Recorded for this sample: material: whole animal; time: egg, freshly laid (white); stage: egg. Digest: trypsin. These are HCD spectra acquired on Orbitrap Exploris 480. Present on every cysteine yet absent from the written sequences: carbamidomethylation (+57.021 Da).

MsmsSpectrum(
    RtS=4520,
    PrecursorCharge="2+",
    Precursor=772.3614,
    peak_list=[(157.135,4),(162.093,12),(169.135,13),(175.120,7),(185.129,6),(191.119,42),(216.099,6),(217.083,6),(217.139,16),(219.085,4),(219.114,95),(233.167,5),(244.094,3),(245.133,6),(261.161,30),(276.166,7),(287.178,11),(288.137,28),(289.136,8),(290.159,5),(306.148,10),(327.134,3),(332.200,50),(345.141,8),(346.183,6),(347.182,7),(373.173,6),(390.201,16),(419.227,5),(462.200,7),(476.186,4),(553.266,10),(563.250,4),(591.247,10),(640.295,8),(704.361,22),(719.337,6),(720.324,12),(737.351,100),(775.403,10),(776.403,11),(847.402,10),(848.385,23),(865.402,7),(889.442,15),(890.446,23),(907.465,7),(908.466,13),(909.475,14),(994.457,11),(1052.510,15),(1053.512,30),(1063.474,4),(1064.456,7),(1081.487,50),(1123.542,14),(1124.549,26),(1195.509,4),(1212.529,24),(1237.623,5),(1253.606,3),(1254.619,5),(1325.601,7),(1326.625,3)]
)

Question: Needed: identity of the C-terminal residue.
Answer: That is lysine (K).

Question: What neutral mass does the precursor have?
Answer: Applying (m/z − 1.00728) × 2 yields 1542.708 Da.

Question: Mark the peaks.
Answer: y3 = 390.20; y4 = 553.27; y5 = 640.30; y6 = 737.35; y8 = 994.46; y9 = 1081.49; y10 = 1212.53; b2 = 219.11; b3 = 332.20; y3-NH3 = 373.17; y6-H2O = 719.34; y6-NH3 = 720.32; y7-H2O = 847.40; y7-NH3 = 848.39; y9-H2O = 1063.47; y9-NH3 = 1064.46; y10-NH3 = 1195.51; a2 = 191.12; int AL-CO = 157.14; int AL = 185.13; int NE-CO = 216.10; int SE = 217.08; int LM-CO = 217.14; int NE = 244.09; int LM = 245.13; int SEQ-H2O = 327.13; int SEQ = 345.14; int PSYN = 462.20; int MSEQ = 476.19; int PSYNE = 591.25

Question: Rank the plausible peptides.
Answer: FALMSEQPSYNEK
Posterior probability: 99%

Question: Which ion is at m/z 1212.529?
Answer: The peak at m/z 1212.529 is the ion y10, which here means the last 10 residues (MSEQPSYNEK), charge 1+.

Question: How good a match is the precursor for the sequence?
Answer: The deviation from the calculated m/z of 772.3585 is +3.8 ppm.

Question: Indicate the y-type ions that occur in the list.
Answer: y3, y4, y5, y6, y8, y9 and y10.

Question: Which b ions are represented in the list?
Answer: b2 and b3.